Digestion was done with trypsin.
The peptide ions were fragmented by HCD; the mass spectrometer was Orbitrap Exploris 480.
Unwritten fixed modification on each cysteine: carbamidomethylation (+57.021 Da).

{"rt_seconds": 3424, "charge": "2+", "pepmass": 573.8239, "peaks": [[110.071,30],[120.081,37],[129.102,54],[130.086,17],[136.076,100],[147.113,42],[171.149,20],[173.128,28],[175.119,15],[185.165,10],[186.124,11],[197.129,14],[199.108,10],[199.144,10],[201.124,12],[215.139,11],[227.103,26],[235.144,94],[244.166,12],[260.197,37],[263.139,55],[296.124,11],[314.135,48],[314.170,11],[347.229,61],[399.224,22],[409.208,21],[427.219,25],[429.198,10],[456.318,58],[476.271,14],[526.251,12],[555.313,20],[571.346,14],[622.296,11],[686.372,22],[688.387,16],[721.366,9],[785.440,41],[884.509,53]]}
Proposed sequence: VYVVDDPVLK
Match confidence: 0.99
PTMs: none
Monoisotopic mass: 1145.6332 Da
Precursor error: +0.0 ppm
Explained intensity: 58%
Cleavages seen: 7 of 9
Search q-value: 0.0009
Measured neutral mass: 1145.633 Da
Marked peaks: y1 (147.113), y2 (260.197), y4 (456.318), y5 (571.346), y6 (686.372), y7 (785.440), y8 (884.509), b2 (263.139), y1-H2O (129.102), y1-NH3 (130.086), a2 (235.144), int. VV-CO (171.149), int. PV (197.129), int. VV (199.144), int. VVD (314.170), int. VVDD (429.198), imm. Y (136.076)